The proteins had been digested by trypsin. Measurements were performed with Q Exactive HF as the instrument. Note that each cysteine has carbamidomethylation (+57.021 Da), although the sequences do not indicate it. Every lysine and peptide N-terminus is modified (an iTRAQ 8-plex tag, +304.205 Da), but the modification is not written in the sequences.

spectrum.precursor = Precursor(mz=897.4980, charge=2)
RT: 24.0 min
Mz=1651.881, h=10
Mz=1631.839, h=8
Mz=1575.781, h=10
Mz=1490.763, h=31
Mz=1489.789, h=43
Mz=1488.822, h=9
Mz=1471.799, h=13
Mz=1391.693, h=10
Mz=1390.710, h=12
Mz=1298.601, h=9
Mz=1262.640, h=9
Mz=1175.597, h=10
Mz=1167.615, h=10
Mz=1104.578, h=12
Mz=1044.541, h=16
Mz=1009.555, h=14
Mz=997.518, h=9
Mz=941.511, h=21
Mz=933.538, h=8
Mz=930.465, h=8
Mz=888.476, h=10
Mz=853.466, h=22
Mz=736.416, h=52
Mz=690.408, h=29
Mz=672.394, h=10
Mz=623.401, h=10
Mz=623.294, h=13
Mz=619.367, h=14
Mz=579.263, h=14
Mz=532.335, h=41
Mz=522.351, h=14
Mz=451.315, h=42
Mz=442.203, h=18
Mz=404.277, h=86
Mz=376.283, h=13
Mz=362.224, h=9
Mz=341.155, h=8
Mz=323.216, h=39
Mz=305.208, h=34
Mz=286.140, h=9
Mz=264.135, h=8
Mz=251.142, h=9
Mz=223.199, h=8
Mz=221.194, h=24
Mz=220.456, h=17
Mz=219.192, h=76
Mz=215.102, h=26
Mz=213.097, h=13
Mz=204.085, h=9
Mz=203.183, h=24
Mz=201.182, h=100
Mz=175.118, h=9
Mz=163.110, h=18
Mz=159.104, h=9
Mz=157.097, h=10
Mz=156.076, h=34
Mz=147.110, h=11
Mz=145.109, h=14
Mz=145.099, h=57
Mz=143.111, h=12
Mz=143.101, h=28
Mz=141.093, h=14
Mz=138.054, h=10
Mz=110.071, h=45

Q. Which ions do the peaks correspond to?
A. tag ion = 305.21, a1 = 376.28, b1 = 404.28, y1 = 451.32, y2 = 522.35, b2 = 532.34, b3 = 619.37, y3 = 623.40, b4-H2O = 672.39, b4 = 690.41, b5 = 853.47, parent-H2O^2 = 888.48, y7 = 941.51, b7 = 997.52, y8 = 1104.58, y9 = 1175.60, y10 = 1262.64, y11 = 1390.71

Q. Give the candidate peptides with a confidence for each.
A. VQSAYGSSSTAK, 99%

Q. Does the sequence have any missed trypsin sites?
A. Count: 0.

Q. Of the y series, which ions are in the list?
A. y1, y2, y3, y7, y8, y9, y10 and y11.

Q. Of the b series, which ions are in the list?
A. b1, b2, b3, b4, b5 and b7.